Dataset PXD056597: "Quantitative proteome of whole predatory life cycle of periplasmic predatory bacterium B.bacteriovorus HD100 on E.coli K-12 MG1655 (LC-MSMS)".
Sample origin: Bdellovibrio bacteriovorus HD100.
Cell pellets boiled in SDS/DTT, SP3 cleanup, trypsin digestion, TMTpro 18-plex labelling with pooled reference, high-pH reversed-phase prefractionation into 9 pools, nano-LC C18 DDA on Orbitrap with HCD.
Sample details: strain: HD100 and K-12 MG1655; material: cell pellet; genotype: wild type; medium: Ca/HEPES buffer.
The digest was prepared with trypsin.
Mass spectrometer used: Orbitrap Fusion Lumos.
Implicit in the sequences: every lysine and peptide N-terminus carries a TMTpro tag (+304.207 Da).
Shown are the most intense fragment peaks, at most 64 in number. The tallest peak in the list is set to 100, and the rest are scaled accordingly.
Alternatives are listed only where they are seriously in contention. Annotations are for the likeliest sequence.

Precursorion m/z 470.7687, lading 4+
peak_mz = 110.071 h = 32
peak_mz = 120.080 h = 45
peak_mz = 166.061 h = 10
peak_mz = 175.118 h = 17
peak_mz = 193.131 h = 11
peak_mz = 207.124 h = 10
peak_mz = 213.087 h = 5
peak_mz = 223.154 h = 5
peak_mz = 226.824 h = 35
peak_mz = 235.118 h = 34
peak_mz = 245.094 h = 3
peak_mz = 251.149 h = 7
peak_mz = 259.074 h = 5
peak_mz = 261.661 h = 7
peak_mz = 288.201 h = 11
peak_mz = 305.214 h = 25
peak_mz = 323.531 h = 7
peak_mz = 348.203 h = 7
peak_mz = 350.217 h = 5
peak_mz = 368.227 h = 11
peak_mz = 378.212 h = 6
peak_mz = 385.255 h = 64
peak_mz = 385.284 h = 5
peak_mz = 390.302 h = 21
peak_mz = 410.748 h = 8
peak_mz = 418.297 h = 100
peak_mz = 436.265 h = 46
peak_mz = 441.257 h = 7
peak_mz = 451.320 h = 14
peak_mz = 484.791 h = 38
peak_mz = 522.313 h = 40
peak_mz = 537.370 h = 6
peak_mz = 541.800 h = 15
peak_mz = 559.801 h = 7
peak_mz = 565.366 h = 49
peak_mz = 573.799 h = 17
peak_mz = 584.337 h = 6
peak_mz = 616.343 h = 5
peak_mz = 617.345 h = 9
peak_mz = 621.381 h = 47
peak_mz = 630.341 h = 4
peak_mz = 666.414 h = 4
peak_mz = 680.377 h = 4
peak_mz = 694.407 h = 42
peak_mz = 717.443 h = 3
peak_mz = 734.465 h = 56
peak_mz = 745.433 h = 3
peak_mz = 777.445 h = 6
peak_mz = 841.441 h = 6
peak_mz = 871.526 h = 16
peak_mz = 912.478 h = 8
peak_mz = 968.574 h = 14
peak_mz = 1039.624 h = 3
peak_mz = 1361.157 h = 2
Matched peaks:
| m/z | ion |
|---|---|
| 110.071 | immonium H |
| 120.080 | immonium F |
| 175.118 | y1 |
| 193.131 | y3^2 |
| 207.124 | int(PH-CO) |
| 223.154 | int(HL-CO) |
| 235.118 | int(PH) |
| 251.149 | int(HL) |
| 261.661 | y4^2 |
| 288.201 | y2 |
| 305.214 | cleaved tag |
| 323.531 | y8^3 |
| 348.203 | int(PHL) |
| 350.217 | int(HLV) |
| 368.227 | y3-NH3 |
| 385.255 | y3 |
| 390.302 | a1 |
| 418.297 | b1 |
| 436.265 | y7^2 |
| 484.791 | y8^2 |
| 522.313 | y4 |
| 537.370 | a2 |
| 565.366 | b2 |
| 573.799 | b7^2 |
| 621.381 | y5 |
| 630.341 | b8^2 |
| 666.414 | a3 |
| 694.407 | b3 |
| 717.443 | y6-NH3 |
| 734.465 | y6 |
| 777.445 | b4-CH4SO |
| 841.441 | b4 |
| 871.526 | y7 |
| 912.478 | b5 |
| 968.574 | y8 |
Peptide call: LFEM(ox)APHLVHPLR (99%)
Formula: C81[13C]7H139N21[15N]2O20S
Share of listed intensity explained: 84%
Cleavages seen: 12 of 12
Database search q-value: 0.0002
Protein's organism: Bdellovibrio bacteriovorus
Precursor neutral mass: 1879.046 Da
Order not shown by the fragments: none